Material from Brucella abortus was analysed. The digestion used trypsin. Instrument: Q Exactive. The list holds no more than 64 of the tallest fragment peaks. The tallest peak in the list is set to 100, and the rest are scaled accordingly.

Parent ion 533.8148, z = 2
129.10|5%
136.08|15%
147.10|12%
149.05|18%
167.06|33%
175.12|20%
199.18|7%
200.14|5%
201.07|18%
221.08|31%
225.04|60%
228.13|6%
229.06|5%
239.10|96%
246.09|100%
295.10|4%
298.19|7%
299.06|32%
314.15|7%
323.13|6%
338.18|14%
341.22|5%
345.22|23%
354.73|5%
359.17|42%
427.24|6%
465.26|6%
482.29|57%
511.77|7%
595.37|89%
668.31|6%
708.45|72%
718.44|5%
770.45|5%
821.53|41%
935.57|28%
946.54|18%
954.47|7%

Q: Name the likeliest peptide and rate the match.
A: MNLLLHGLR
Certainty: almost certain, 99%

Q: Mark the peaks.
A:
b2	246.09
y5	595.37
y6	708.45
y4	482.29
b3	359.17
y7	821.53
y8	935.57
y3	345.22
y1	175.12
y5(2+)	298.19
NL internal	228.13
y4-NH3	465.26
b2-NH3	229.06
y6(2+)	354.73
NL-CO internal	200.14
NLL internal	341.22